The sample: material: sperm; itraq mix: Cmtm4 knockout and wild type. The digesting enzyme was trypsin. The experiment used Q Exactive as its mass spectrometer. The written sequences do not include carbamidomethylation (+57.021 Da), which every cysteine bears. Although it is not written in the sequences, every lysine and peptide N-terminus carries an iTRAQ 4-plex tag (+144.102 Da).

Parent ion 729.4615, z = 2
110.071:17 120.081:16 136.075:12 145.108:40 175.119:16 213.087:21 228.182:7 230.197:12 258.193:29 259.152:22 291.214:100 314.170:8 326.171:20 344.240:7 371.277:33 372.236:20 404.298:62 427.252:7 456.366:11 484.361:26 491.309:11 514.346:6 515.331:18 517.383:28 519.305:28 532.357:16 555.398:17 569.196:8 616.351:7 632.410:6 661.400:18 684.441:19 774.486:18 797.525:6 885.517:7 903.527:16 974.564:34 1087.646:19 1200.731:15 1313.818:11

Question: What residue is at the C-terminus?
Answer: K (lysine).

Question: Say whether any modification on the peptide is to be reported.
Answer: Modifications to report: none.

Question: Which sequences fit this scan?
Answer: {"ILLAELEQLK": 0.99}

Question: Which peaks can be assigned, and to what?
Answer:
- y1, 291.214
- y2, 404.298
- tag ion, 145.108
- y7, 974.564
- b2, 371.277
- b1, 258.193
- b3, 484.361
- y8, 1087.646
- b5, 684.441
- y3-NH3, 515.331
- y4, 661.400
- y5, 774.486
- b4, 555.398
- y3, 532.357
- y6, 903.527
- y9, 1200.731
- a1, 230.197
- a3, 456.366
- int LAE, 314.170
- int LLAE, 427.252
- y6-H2O, 885.517
- b6, 797.525
- y3-H2O, 514.346

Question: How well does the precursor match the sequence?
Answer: Since the calculated m/z is 729.4627, the error works out to -1.6 ppm.